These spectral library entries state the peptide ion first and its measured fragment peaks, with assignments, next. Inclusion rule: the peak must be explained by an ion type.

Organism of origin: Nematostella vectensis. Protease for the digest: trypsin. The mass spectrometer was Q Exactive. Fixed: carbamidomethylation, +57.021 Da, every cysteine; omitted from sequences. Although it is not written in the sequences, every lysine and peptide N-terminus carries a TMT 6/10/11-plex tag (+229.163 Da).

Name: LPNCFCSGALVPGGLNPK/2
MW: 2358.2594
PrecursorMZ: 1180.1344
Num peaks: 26
212.102 5 int. PN
230.169 97 whole tag
315.257 32 a1
325.186 3 int. LNP
343.252 46 b1
372.131 8 int. PNC
376.274 20 y1
439.227 8 int. PGGLN
473.326 100 y2
587.369 14 y3
686.380 4 a4
700.448 3 y4
714.375 5 b4
757.466 4 y5
814.492 4 y6
833.445 4 a5
861.444 4 b5
894.525 6 y7-NH3
911.545 76 y7
1010.612 9 y8
1021.471 3 b6
1165.521 4 b8
1208.560 5 a9
1236.562 12 b9
1349.646 17 b10
1448.717 14 b11
Conf.: 0.99